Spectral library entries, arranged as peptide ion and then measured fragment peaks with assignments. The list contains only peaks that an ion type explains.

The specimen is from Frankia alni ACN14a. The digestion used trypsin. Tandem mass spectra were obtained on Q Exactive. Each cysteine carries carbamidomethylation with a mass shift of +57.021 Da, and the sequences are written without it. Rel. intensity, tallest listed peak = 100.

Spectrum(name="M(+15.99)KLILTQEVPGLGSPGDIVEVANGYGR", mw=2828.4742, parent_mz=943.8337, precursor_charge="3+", mz_values=np.array([1757.892, 1660.835, 1490.731, 1483.814, 1433.700, 1346.672, 1329.676, 1328.672, 1249.616, 1192.601, 1077.568, 1072.610, 1054.605, 1008.614, 973.541, 964.484, 879.445, 870.438, 865.416, 736.374, 716.447, 673.839, 637.306, 611.305, 566.265, 502.307, 487.275, 482.262, 452.225, 389.223, 383.192, 355.198, 325.187, 270.109, 268.165, 232.141]), intensity_values=np.array([33, 8, 37, 13, 13, 100, 9, 8, 19, 12, 30, 68, 9, 19, 33, 72, 65, 14, 62, 37, 9, 30, 42, 9, 20, 17, 10, 9, 17, 10, 14, 18, 13, 27, 10, 12]), annotation=["y18", "y17", "y15", "b14", "y14", "y13", "y13-H2O 13C", "y13-H2O", "y12", "y11", "y10", "b9", "b9-H2O", "b9-CH4SO", "b8", "y9", "y18^2", "y18-H2O^2", "y8", "y7", "b6", "y13^2", "y6", "int(PGDIVE)", "y5", "b4", "b8^2", "int(PGDIV)", "y4", "b3", "int(EVPG)", "int(LGSP)", "int(PGLG)", "int(PGD)", "int(PGL)", "y2"])
Chance of being right: 0.99

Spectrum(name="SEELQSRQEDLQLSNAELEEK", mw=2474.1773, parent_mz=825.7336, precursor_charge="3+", mz_values=np.array([1443.646, 1315.605, 1273.665, 1202.521, 1160.576, 1143.549, 1130.057, 1121.532, 1087.496, 1065.525, 1032.520, 1008.988, 1000.970, 1000.465, 958.454, 944.959, 936.446, 919.437, 901.418, 832.408, 830.408, 718.351, 658.306, 647.320, 601.769, 518.285, 459.206, 405.195, 387.185, 346.123, 276.154, 258.143, 243.133, 242.148, 217.082, 215.138, 201.123, 189.087]), intensity_values=np.array([19, 41, 6, 53, 12, 20, 10, 12, 6, 13, 71, 17, 14, 7, 5, 18, 13, 100, 6, 28, 14, 17, 7, 14, 21, 24, 12, 16, 15, 56, 7, 8, 6, 19, 61, 7, 10, 41]), annotation=["b12", "b11", "y11", "b10", "y10", "y10-NH3", "y19^2", "y19-NH3^2", "b9", "y18^2", "y9", "y17^2", "y17-NH3^2 13C", "y17-NH3^2", "b8", "y16^2", "y16-NH3^2", "y8", "y8-H2O", "y7", "b7", "y6", "b11^2", "y5", "b10^2", "y4", "b4", "y3", "y3-H2O", "b3", "y2", "y2-H2O", "int(EL)", "int(LQ)", "b2", "int(EL-CO)", "int(LS)", "a2"])
Chance of being right: 0.99

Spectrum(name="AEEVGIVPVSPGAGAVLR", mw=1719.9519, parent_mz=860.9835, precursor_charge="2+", mz_values=np.array([1292.772, 1235.746, 1122.664, 1023.596, 1006.570, 926.544, 827.474, 740.444, 698.375, 670.379, 599.304, 581.299, 571.309, 512.300, 486.216, 429.198, 401.205, 399.227, 381.213, 358.161, 330.130, 286.139, 270.181, 259.092, 229.120, 201.087, 197.129, 175.119, 173.092, 171.113, 169.134]), intensity_values=np.array([10, 3, 24, 100, 2, 2, 7, 8, 2, 2, 11, 2, 6, 2, 9, 5, 2, 2, 3, 2, 13, 2, 5, 3, 2, 12, 2, 8, 4, 2, 3]), annotation=["y14", "y13", "y12", "y11", "y11-NH3", "y10", "y9", "y8", "b7", "a7", "b6", "b6-H2O", "a6", "y11^2", "b5", "b4", "a4", "int(EVGI)", "int(PVSP)", "int(EEV)", "b3", "int(EVG)", "int(VGI)", "int(EE)", "int(EV)", "b2", "int(VP)", "y1", "a2", "int(GI)", "int(VP-CO)"])
Chance of being right: 0.99

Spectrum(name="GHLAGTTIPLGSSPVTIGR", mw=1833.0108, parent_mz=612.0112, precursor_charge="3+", mz_values=np.array([1083.616, 1065.605, 986.565, 873.480, 855.473, 816.458, 751.410, 733.400, 729.426, 723.416, 642.394, 638.326, 620.316, 610.332, 545.346, 542.312, 537.279, 533.308, 519.267, 446.273, 436.231, 379.208, 355.197, 321.700, 308.172, 268.166, 232.141, 215.139, 211.144, 197.128, 195.088, 187.144, 183.149, 175.119, 169.134]), intensity_values=np.array([44, 6, 28, 100, 7, 21, 30, 35, 17, 9, 64, 31, 40, 6, 6, 26, 8, 6, 6, 13, 8, 10, 6, 11, 19, 18, 5, 5, 24, 6, 13, 5, 58, 14, 6]), annotation=["y11", "y11-H2O", "y10", "y9", "y9-H2O", "y8", "b8", "b8-H2O", "y7", "a8", "y6", "b7", "b7-H2O", "a7", "y5", "y11^2", "b6", "y11-H2O^2", "b6-H2O", "y4", "b5", "b4", "int(PLGS)", "y6^2", "b3", "int(PLG)", "y2", "int(TI)", "int(IP)", "int(PV)", "b2", "int(TI-CO)", "int(IP-CO)", "y1", "int(PV-CO)"])
Chance of being right: 0.99

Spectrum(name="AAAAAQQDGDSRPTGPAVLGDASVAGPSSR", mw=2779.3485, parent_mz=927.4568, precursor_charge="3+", mz_values=np.array([1664.815, 1638.832, 1397.639, 1340.617, 1319.643, 1294.634, 1284.133, 1248.615, 1240.094, 1215.628, 1213.093, 1204.582, 1149.068, 1142.518, 1140.555, 1116.565, 1085.031, 1054.500, 1027.519, 1003.480, 946.456, 941.494, 897.970, 831.433, 819.922, 783.368, 774.365, 760.395, 727.337, 673.362, 612.308, 574.295, 503.257, 484.253, 446.235, 356.193, 342.176, 328.199, 313.149, 285.156, 271.139, 257.160, 242.113, 214.119, 200.103]), intensity_values=np.array([3, 8, 8, 8, 8, 7, 15, 61, 6, 13, 52, 42, 68, 17, 34, 61, 70, 5, 58, 100, 18, 72, 10, 49, 8, 11, 6, 27, 6, 16, 7, 43, 32, 15, 11, 37, 8, 19, 5, 71, 7, 23, 5, 91, 11]), annotation=["b18", "y18", "b15", "b14", "y28^2", "b29-H2O^2", "y27^2", "y26^2", "y26-NH3^2", "y13", "y25^2", "y25-NH3^2", "y24^2", "b12", "y24-NH3^2", "y12", "y23^2", "b23^2", "y22^2", "y11", "y10", "y20^2", "y19^2", "y9", "y18^2", "b17^2", "b17-H2O^2", "y8", "b8", "y7", "b7", "y6", "y5", "b6", "y4", "b5", "int(AAAQ)", "a5", "int(AGPS)", "b4", "int(AAQ)", "a4", "int(GPS)", "b3", "int(AQ)"])
Chance of being right: 0.99